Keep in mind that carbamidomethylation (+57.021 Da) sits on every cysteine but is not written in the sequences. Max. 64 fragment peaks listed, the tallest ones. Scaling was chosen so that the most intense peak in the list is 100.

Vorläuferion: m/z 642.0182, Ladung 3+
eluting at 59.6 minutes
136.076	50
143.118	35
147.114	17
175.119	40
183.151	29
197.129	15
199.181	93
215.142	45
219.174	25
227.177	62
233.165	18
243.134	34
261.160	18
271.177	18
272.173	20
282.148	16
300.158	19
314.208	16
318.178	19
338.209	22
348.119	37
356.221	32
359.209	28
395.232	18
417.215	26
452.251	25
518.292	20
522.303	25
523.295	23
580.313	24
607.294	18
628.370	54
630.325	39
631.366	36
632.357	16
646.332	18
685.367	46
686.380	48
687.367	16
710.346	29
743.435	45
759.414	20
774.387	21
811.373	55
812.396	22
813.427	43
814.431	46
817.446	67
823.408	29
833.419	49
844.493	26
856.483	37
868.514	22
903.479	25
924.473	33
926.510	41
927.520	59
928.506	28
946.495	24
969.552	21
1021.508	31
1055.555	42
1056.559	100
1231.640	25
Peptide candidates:
* [Gln->pyro-Glu]-QAVLGAGLPISTPCTTINK - probable, 90%
PTMs: cyclisation to pyroglutamate on the N-terminus
Elemental formula: C84H142N22O27S
Explained intensity: 15%
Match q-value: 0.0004
Precursor neutral mass: 1923.033 Da
What each peak is:
833.419 → y7
813.427 → y16-NH3^2
1021.508 → y9
417.215 → y7^2
1231.640 → y11
452.251 → b5
580.313 → b7
523.295 → b6
395.232 → b4
261.160 → y2
147.114 → y1
282.148 → b3
Probable second peptide in the scan: LLELQYFISR (2+, m/z 641.37): y1 175.119, b2 227.177, b3 356.221, y4 522.303, y5 685.367, y7 926.510, y8 1055.555

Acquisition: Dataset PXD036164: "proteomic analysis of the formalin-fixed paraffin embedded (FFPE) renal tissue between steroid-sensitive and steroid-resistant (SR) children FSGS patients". Species sampled: Homo sapiens. Sample conditions: material: kidney biopsy, formalin-fixed paraffin-embedded; clinical group: focal segmental glomerulosclerosis (children). Peptides were produced with trypsin as the protease. The mass spectrometer used was Q Exactive HF, with HCD as the fragmentation method.